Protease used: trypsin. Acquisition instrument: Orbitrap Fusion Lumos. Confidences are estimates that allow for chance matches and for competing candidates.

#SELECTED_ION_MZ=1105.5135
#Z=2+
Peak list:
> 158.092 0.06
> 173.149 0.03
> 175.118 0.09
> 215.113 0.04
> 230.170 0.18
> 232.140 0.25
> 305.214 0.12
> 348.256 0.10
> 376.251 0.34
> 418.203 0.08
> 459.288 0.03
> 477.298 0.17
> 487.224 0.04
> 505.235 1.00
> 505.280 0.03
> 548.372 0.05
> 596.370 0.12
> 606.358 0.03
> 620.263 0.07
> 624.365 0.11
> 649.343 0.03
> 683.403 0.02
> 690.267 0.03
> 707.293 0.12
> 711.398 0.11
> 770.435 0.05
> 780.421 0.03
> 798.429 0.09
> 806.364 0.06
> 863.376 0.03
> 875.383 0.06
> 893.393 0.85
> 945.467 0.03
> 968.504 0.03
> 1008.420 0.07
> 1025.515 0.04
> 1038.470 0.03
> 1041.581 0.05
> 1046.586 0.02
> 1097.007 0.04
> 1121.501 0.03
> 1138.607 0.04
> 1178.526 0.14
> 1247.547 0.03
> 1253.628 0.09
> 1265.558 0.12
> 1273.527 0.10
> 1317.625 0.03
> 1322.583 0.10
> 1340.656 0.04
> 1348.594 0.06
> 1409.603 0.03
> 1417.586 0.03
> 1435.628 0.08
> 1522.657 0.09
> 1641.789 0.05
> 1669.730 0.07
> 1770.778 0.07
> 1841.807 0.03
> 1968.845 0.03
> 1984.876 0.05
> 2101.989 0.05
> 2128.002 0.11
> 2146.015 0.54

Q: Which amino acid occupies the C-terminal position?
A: R, arginine.

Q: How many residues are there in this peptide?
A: Peptide length = 19 residues.

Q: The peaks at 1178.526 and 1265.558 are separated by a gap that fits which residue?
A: A residue mass of 87.032, that of serine (S), matches the observed gap of 87.032.

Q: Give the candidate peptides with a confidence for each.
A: [+304.2071]-ATFSSM[+15.9949]SGLDSVSDSGEGR
Match probability: 99%
Other contenders: none

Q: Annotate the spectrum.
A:
158.092 y1-NH3
175.118 y1
215.113 y2-NH3
232.140 y2
305.214 whole tag
348.256 a1
376.251 b1
418.203 y4
459.288 b2-H2O
477.298 b2
487.224 y5-H2O
505.235 y5
596.370 a3
606.358 b3-H2O
620.263 y6
624.365 b3
683.403 a4
690.267 y7-NH3
707.293 y7
711.398 b4
770.435 a5
780.421 b5-H2O
798.429 b5
806.364 y8
875.383 y9-H2O
893.393 y9
945.467 b6
968.504 b7-CH4SO
1008.420 y10
1025.515 b8-CH4SO
1097.007 precursor-NH3^2+
1121.501 y11
1138.607 b9-CH4SO
1178.526 y12
1247.547 y13-H2O
1253.628 b10-CH4SO
1265.558 y13
1317.625 b10
1340.656 b11-CH4SO
1348.594 y14-CH4SO
1435.628 y15-CH4SO
1522.657 y16-CH4SO
1641.789 b14-CH4SO
1669.730 y17-CH4SO
1770.778 y18-CH4SO

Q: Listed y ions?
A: y1, y2, y4, y5, y6, y7, y8, y9, y10, y11, y12 and y13.

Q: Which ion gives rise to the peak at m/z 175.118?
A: Ion y1 is the peak at m/z 175.118: the last residue (R), charge 1+.

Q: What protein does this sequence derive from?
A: LIM domain only 7 (Lmo7, A0AAQ4VMW3), residues 1000 to 1018.